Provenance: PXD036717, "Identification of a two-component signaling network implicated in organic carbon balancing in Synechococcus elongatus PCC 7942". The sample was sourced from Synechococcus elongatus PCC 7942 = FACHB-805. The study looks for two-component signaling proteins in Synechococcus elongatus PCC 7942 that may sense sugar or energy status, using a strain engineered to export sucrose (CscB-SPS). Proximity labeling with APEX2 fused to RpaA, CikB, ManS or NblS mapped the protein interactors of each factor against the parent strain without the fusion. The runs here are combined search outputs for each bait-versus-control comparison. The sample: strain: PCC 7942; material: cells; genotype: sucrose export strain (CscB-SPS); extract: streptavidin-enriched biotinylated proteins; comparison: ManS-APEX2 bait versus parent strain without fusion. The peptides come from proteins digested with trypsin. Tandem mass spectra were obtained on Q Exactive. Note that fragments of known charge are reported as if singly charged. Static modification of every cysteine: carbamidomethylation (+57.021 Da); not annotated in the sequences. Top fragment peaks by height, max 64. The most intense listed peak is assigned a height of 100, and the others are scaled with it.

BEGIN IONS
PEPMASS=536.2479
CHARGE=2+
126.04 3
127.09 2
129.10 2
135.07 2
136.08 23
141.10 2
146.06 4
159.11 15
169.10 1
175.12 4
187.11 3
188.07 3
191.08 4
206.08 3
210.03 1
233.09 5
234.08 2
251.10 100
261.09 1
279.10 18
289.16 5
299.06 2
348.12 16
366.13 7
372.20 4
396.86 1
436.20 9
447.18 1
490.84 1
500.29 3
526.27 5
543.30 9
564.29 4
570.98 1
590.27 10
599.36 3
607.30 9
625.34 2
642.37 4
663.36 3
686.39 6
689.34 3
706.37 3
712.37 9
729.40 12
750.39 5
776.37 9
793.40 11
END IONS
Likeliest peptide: DYSVK(carb)M(ox)NR, probability 90%
Monoisotopic mass: 1070.4815 Da
Precursor error: -0.2 ppm
Intensity explained: 78%
Source protein: Large ribosomal subunit protein uL4 (rplD, Q31L08)
Protein's organism: Synechococcus elongatus
Observed mass: 1070.481 Da
Order not shown by the fragments: D1-Y2
Fragment matches:
  175.12 y1
  289.16 y2
  436.20 y3
  607.30 y4
  706.37 y5
  793.40 y6
  279.10 b2
  366.13 b3
  372.20 y3-CH4SO
  543.30 y4-CH4SO
  590.27 y4-NH3
  642.37 y5-CH4SO
  689.34 y5-NH3
  729.40 y6-CH4SO
  776.37 y6-NH3
  261.09 b2-H2O
  348.12 b3-H2O
  447.18 b4-H2O
  251.10 a2
  159.11 int SV-CO
  169.10 int SV-H2O
  187.11 int SV
  136.08 imm. Y